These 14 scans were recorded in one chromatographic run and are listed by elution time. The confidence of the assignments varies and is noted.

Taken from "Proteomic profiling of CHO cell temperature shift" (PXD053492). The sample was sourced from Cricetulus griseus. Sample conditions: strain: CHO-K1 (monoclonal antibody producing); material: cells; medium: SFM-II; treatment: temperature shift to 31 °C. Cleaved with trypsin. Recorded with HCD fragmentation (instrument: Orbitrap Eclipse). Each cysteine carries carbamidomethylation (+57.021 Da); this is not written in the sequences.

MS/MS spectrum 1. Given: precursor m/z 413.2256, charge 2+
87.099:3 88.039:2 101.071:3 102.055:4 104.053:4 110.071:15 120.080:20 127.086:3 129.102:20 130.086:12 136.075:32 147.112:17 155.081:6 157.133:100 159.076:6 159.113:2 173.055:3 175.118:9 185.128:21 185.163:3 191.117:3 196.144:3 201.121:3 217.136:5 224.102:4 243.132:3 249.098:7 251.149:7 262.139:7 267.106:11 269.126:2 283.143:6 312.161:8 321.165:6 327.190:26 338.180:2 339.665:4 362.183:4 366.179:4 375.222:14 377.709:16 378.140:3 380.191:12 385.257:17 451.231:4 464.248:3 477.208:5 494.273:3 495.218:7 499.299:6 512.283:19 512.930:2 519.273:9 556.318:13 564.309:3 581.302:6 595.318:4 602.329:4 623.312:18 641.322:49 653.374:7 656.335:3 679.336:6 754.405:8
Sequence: AIEHLDK (very high, 99%)
Modifications: none
Protein: T-complex protein 1 subunit epsilon (Cct5, G3H7K5)
Marked peaks: 147.11 y1+ +K, 262.14 y2+ +D, 375.22 y3+ +L, 512.28 y4+ +H, 641.32 y5+ +E, 321.17 y5++, 754.41 y6+ +I, 377.71 y6++, 185.13 b2+ +AI, 451.23 b4+ +EH, 564.31 b5+ +L, 679.34 b6+ +D, 129.10 y1-H2O+, 130.09 y1-NH3+, 494.27 y4-H2O+, 623.31 y5-H2O+, 312.16 y5-H2O++, 157.13 a2+, 243.13 internal-IE, 249.10 internal-EH-H2O, 251.15 internal-HL, 267.11 internal-EH, 362.18 internal-IEH-H2O, 366.18 internal-HLD, 380.19 internal-IEH, 495.22 internal-EHLD, 88.04 D immonium, 102.06 E immonium, 110.07 H immonium

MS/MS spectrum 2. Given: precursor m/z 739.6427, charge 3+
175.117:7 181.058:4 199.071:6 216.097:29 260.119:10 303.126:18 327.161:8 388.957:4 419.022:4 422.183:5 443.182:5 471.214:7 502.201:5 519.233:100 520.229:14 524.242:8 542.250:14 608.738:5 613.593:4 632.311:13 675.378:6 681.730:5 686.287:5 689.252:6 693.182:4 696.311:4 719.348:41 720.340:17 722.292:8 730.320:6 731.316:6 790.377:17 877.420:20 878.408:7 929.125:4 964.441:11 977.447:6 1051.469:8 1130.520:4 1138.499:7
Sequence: SQSPAASDCSSSSSSASLPSCR selected as M+1 (very high, 99%)
Modifications: only the fixed ones
Marked peaks: 175.12 y1+ +R, 422.18 y3+ +SC, 519.23 y4+ +P, 260.12 y4++, 632.31 y5+ +L, 719.35 y6+ +S, 790.38 y7+ +A, 877.42 y8+ +S, 964.44 y9+ +S, 1051.47 y10+ +S, 1138.50 y11+ +S, 216.10 b2+ +SQ, 303.13 b3+ +S, 471.21 b5+ +PA, 542.25 b6+ +A, 502.20 y4-NH3+, 199.07 b2-NH3+, 524.24 b6-H2O+, 327.16 internal-SPAA

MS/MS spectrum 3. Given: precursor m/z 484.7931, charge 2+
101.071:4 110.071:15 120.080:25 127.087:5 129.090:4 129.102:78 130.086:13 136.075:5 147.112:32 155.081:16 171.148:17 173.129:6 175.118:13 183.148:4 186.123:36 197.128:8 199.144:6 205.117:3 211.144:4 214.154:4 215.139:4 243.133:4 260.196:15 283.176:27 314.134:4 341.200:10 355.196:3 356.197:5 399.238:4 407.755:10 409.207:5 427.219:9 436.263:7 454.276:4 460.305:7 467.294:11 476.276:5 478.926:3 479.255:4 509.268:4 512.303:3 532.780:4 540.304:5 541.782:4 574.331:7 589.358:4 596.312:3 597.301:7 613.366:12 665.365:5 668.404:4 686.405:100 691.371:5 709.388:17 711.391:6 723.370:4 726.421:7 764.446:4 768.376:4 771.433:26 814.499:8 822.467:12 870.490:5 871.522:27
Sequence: PGKPESILK (very high, 99%)
Modifications: none
Protein: LRP chaperone MESD (Mesd, G3I9P1)
Marked peaks: 147.11 y1+ +K, 260.20 y2+ +L, 460.31 y4+ +SI, 589.36 y5+ +E, 686.41 y6+ +P, 814.50 y7+ +K, 407.76 y7++, 871.52 y8+ +G, 436.26 y8++, 155.08 b2+ +PG, 283.18 b3+ +K, 509.27 b5+ +PE, 709.39 b7+ +SI, 355.20 b7++, 822.47 b8+ +L, 129.10 y1-H2O+, 130.09 y1-NH3+, 668.40 y6-H2O+, 399.24 y7-NH3++, 691.37 b7-H2O+, 127.09 a2+, 476.28 p-NH3++, 186.12 internal-GK, 314.13 internal-PES, 427.22 internal-PESI, 540.30 internal-PESIL

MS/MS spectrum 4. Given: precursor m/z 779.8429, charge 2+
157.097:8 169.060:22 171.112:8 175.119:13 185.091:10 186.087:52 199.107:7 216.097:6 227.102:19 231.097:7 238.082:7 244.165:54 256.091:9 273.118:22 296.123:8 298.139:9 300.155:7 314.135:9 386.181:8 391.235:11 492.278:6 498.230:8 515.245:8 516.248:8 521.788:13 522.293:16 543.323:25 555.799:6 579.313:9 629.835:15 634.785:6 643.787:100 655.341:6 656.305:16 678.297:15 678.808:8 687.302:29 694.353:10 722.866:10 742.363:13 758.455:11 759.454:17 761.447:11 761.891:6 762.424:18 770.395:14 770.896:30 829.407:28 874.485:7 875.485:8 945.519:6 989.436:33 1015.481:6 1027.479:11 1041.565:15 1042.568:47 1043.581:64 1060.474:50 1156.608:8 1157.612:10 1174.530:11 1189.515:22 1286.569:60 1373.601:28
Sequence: GQSPEACSSYTFPK (very high, 99%)
Modifications: only the fixed ones
Marked peaks: 244.17 y2+ +PK, 391.24 y3+ +F, 492.28 y4+ +T, 655.34 y5+ +Y, 829.41 y7+ +SS, 989.44 y8+ +C, 1060.47 y9+ +A, 1189.52 y10+ +E, 1286.57 y11+ +P, 643.79 y11++, 1373.60 y12+ +S, 687.30 y12++, 186.09 b2+ +GQ, 273.12 b3+ +S, 634.79 y11-H2O++, 678.30 y12-H2O++, 169.06 b2-NH3+, 256.09 b3-NH3+, 157.10 internal-SP-CO, 185.09 internal-SP, 199.11 internal-PE-CO, 216.10 internal-QS, 227.10 internal-PE, 296.12 internal-SPE-H2O, 298.14 internal-PEA, 314.14 internal-SPE

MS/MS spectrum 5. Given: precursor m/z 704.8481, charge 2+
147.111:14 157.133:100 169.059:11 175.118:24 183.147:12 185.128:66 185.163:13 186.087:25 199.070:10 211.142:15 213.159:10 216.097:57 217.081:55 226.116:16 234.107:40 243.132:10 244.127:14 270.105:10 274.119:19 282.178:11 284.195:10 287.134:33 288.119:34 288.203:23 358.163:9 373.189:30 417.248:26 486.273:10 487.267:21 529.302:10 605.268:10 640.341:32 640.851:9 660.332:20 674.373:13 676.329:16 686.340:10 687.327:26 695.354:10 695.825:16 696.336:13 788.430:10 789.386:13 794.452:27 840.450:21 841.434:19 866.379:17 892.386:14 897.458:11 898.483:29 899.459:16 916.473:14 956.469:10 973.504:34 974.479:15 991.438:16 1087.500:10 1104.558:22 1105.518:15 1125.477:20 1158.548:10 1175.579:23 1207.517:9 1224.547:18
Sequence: ALVDKFNQGMANT (very high, 99%)
Modifications: none
Marked peaks: 234.11 y2+ +NT, 1125.48 y10+, 1224.55 y11+ +V, 185.13 b2+ +AL, 284.20 b3+ +V, 674.37 b6+ +DKF, 788.43 b7+ +N, 916.47 b8+ +Q, 973.50 b9+ +G, 487.27 b9++, 1104.56 b10+ +M, 1175.58 b11+ +A, 216.10 y2-H2O+, 217.08 y2-NH3+, 287.13 y3-H2O+, 288.12 y3-NH3+, 1207.52 y11-NH3+, 660.33 y12-H2O++, 898.48 b8-H2O+, 899.46 b8-NH3+, 956.47 b9-NH3+, 1087.50 b10-NH3+, 1158.55 b11-NH3+, 157.13 a2+, 695.83 p-H2O++, 696.34 p-NH3++, 185.16 internal-LV-CO, 186.09 internal-QG, 213.16 internal-LV, 244.13 internal-DK

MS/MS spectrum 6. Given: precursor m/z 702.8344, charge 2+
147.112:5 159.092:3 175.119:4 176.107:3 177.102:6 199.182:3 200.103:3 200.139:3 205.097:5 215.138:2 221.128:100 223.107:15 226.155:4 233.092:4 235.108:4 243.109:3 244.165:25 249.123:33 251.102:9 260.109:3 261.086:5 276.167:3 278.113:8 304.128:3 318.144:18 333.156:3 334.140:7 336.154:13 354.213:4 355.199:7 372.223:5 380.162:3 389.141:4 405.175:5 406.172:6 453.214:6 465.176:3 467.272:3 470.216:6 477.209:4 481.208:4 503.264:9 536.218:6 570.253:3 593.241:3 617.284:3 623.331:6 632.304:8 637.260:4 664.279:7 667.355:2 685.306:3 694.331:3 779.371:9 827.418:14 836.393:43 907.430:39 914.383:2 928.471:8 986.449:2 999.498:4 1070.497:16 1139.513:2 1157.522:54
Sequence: YNQATPIFHQW (high, 90%)
Modifications: none
Marked peaks: 205.10 y1+ +W, 333.16 y2+ +Q, 470.22 y3+ +H, 617.28 y4+ +F, 827.42 y6+ +PI, 928.47 y7+ +T, 999.50 y8+ +A, 278.11 b2+ +YN, 406.17 b3+ +Q, 477.21 b4+ +A, 261.09 b2-NH3+, 389.14 b3-NH3+, 694.33 p-NH3++, 159.09 W immonium

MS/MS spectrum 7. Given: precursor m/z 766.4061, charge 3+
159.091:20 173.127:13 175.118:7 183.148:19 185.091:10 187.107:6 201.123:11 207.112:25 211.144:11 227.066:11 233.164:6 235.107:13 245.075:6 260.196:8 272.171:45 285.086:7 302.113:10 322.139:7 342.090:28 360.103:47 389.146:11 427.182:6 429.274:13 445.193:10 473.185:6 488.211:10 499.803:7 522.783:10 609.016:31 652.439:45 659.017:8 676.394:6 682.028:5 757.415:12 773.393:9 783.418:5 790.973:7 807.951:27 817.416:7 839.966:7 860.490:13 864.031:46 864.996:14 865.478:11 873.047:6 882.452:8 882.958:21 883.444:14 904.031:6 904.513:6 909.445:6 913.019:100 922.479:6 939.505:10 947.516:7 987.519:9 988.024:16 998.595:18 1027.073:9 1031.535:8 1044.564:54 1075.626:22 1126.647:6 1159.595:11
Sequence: EDDLPLTEAVRPKT[+79.9663]PPVVIK (moderate, 75%); or EDDLPLT[+79.9663]EAVRPKTPPVVIK (very low, 5%)
These differ only in where the modification sits.
Marked peaks, assuming the first: 260.20 y2+ +IK, 652.44 y6+, 807.95 y14++, 913.02 y16++ +PL, 1027.07 y18++ +DL, 245.08 b2+ +ED, 360.10 b3+ +D, 473.19 b4+ +L, 864.03 y16-H3PO4++, 904.51 y16-NH3++, 227.07 b2-H2O+, 342.09 b3-H2O+, 445.19 a4+

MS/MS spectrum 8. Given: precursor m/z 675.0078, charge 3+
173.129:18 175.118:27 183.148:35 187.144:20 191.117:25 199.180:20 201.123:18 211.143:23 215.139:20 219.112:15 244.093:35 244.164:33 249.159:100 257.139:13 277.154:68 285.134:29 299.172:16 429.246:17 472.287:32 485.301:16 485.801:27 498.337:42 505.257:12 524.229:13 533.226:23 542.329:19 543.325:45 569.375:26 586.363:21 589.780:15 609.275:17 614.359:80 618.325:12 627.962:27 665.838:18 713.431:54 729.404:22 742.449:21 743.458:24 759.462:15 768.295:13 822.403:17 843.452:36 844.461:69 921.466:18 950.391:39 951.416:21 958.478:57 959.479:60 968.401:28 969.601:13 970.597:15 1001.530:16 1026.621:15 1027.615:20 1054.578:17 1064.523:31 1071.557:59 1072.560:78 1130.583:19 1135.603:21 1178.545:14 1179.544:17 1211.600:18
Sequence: DNHSQADLSPLMVAAPISR selected as M+1 (very high, 99%)
Modifications: none
Marked peaks: 175.12 y1+ +R, 472.29 y4+ +PIS, 543.33 y5+ +A, 614.36 y6+ +A, 713.43 y7+ +V, 844.46 y8+ +M, 768.30 b7+, 968.40 b9+ +LS, 533.23 b10++ +P, 1178.55 b11+ +L, 589.78 b11++, 299.17 y6-NH3++, 950.39 b9-H2O+, 524.23 b10-H2O++, 1179.54 b11+ isotope

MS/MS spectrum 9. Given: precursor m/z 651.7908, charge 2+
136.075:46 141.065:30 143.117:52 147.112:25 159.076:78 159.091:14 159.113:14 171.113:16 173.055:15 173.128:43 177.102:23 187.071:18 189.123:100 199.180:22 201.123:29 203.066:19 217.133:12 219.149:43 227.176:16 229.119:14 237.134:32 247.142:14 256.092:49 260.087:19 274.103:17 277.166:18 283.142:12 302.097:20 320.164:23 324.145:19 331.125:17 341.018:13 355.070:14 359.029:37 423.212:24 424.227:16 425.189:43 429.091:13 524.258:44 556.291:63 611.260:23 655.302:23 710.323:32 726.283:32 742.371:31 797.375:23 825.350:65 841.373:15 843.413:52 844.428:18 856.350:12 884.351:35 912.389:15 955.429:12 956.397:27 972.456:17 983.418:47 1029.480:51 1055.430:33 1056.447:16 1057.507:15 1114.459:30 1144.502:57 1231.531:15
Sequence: ASDGETWHVMGL (very high, 99%)
Modifications: none
Protein: D-3-phosphoglycerate dehydrogenase (Phgdh, G3HP75)
Marked peaks: 189.12 y2+ +GL, 320.16 y3+ +M, 556.29 y5+ +HV, 742.37 y6+ +W, 843.41 y7+ +T, 972.46 y8+ +E, 1029.48 y9+ +G, 1144.50 y10+ +D, 1231.53 y11+ +S, 159.08 b2+ +AS, 274.10 b3+ +D, 331.13 b4+ +G, 884.35 b8+, 983.42 b9+ +V, 1114.46 b10+ +M, 171.11 y2-H2O+, 141.07 b2-H2O+, 256.09 b3-H2O+, 856.35 a8+, 955.43 a9+, 260.09 internal-SDG, 302.10 internal-DGE, 423.21 internal-WHV, 425.19 internal-TWH, 524.26 internal-TWHV, 159.09 W immonium

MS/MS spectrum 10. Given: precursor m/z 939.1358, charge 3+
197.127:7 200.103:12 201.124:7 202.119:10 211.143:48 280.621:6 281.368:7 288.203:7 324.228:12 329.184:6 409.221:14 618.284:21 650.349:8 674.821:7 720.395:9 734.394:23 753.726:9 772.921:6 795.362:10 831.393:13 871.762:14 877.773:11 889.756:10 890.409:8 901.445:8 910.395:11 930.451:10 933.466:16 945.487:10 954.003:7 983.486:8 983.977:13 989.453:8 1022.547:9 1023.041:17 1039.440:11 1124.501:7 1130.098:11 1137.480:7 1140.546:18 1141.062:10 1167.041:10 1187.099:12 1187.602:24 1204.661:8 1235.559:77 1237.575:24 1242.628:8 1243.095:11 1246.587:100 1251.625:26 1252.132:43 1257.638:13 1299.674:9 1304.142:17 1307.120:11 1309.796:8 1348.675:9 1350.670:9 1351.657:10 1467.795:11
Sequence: none found

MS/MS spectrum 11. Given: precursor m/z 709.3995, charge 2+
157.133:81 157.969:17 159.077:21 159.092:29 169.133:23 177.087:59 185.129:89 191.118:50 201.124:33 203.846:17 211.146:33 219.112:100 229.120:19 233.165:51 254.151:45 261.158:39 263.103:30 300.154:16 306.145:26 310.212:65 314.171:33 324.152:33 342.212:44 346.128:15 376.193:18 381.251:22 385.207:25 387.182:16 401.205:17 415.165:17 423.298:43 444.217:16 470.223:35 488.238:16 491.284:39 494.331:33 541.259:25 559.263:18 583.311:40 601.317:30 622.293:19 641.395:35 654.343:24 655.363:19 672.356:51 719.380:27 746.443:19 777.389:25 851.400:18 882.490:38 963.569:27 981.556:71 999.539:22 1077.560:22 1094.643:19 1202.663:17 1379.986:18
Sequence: ALESSIAPIVIFAS (very high, 99%)
Modifications: none
Protein: RuvB-like helicase (Ruvbl1, G3HIC5)
Marked peaks: 177.09 y2+ +AS, 324.15 y3+ +F, 746.44 y7+, 185.13 b2+ +AL, 314.17 b3+ +E, 401.21 b4+ +S, 488.24 b5+ +S, 601.32 b6+ +I, 672.36 b7+ +A, 882.49 b9+ +PI, 981.56 b10+ +V, 1094.64 b11+ +I, 159.08 y2-H2O+, 306.15 y3-H2O+, 470.22 b5-H2O+, 583.31 b6-H2O+, 654.34 b7-H2O+, 157.13 a2+, 310.21 internal-PIV, 381.25 internal-APIV, 423.30 internal-PIVI

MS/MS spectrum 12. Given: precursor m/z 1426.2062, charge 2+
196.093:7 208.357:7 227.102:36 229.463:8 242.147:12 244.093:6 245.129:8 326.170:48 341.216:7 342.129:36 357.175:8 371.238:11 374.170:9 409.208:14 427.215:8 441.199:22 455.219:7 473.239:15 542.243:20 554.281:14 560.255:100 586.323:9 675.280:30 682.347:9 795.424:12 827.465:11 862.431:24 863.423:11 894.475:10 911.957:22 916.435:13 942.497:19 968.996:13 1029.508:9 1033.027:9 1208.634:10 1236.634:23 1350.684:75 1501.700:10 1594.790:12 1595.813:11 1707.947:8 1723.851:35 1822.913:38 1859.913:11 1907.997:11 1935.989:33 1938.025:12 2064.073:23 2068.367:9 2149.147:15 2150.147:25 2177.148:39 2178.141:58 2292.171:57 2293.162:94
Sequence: LTRPGSSYFNLNPFEVLQIDPEVTD (high, 90%)
Modifications: none
Protein: DnaJ homolog subfamily C member 8 (Dnajc8, A0A9J7JFJ1)
Marked peaks: 560.26 y5+, 675.28 y6+ +D, 916.44 y8+ +QI, 1029.51 y9+ +L, 371.24 b3+ +LTR, 862.43 b8+, 1236.63 b11+ +FNL, 1350.68 b12+ +N, 1594.79 b14+ +PF, 1723.85 b15+ +E, 1822.91 b16+ +V, 911.96 b16++, 1935.99 b17+ +L, 2064.07 b18+ +Q, 2177.15 b19+ +I, 2292.17 b20+ +D, 542.24 y5-H2O+, 682.35 b7-NH3+, 1208.63 a11+, 1908.00 a17+, 2149.15 a19+, 227.10 internal-PE, 242.15 internal-LQ, 245.13 internal-PF, 326.17 internal-IDP, 341.22 internal-VLQ, 342.13 internal-DPE, 357.18 internal-QID, 374.17 internal-PFE, 427.22 internal-PEVT, 441.20 internal-DPEV, 473.24 internal-PFEV, 586.32 internal-PFEVL, 2150.15 a19+ isotope, 2178.14 b19+ isotope, 2293.16 b20+ isotope

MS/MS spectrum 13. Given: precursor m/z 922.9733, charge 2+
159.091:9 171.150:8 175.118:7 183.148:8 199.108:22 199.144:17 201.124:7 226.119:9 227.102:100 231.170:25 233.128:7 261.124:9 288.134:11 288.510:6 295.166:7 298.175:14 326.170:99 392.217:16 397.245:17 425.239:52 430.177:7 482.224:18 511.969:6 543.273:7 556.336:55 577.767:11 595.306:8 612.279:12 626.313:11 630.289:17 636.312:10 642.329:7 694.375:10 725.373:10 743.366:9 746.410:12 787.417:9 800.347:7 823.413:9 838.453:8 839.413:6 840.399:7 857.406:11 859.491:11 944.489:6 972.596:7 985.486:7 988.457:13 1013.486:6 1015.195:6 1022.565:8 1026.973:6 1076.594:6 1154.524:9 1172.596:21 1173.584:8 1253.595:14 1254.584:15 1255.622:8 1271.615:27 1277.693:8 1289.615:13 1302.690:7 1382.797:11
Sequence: TWGADVINMTTVPEVVL (high, 90%)
Modifications: none
Protein: S-methyl-5'-thioadenosine phosphorylase (MTAP, G3I0I7)
Marked peaks: 231.17 y2+ +VL, 556.34 y5+ +PEV, 288.13 b2+ +TW, 630.29 b6+, 743.37 b7+ +I, 857.41 b8+ +N, 988.46 b9+ +M, 1289.62 b12+ +TTV, 612.28 b6-H2O+, 725.37 b7-H2O+, 839.41 b8-H2O+, 840.40 b8-NH3+, 1271.62 b12-H2O+, 298.18 internal-TVP, 326.17 internal-VPE, 425.24 internal-VPEV, 159.09 W immonium

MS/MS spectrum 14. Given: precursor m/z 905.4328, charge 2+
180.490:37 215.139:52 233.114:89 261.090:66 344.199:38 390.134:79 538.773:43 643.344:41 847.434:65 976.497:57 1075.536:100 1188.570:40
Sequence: ITFLDAWEVMEELVD (high, 90%)
Modifications: none
Protein: Aldose reductase-related protein 2 (AKR1B8, O08782)
Marked peaks: 233.11 y2+ +VD, 215.14 b2+ +IT, 847.43 b7+, 976.50 b8+ +E, 1075.54 b9+ +V, 344.20 b3-H2O+, 643.34 b6-H2O+, 1188.57 b10-H2O+, 261.09 internal-ME, 390.13 internal-MEE